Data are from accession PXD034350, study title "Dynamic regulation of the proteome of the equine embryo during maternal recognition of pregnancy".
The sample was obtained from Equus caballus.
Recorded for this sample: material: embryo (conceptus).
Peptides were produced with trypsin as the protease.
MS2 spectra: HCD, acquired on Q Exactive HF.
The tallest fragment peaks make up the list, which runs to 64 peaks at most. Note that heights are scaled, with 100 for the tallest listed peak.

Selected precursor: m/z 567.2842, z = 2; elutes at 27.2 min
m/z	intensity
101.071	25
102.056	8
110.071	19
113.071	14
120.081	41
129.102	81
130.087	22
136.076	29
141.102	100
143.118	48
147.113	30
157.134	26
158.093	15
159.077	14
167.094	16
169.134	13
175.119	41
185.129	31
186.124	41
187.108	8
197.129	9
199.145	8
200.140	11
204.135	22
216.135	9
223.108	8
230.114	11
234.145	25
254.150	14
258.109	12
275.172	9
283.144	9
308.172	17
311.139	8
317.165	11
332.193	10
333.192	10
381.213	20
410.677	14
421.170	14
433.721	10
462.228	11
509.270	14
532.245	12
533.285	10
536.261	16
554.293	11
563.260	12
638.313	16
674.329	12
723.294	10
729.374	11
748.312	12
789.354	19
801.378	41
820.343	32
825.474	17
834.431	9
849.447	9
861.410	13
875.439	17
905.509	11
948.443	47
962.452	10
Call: [Carbamidomethyl]-KFYEQFSK
ID confidence: more likely than not, 75%
Competing matches: K[Carbamidomethyl]FYEQFSK, less likely, 15%
Localization is not certain.
Observed mass: 1132.554 Da
Fragment annotation for the leading candidate:
147.113  y1+
234.145  y2+
381.213  y3+
509.270  y4+
638.313  y5+
801.378  y6+
948.443  y7+
186.124  b1+
333.192  b2+
129.102  y1-H2O+
130.087  y1-NH3+
216.135  y2-H2O+
421.170  internal-YEQ
101.071  immonium Q
102.056  immonium E
120.081  immonium F
136.076  immonium Y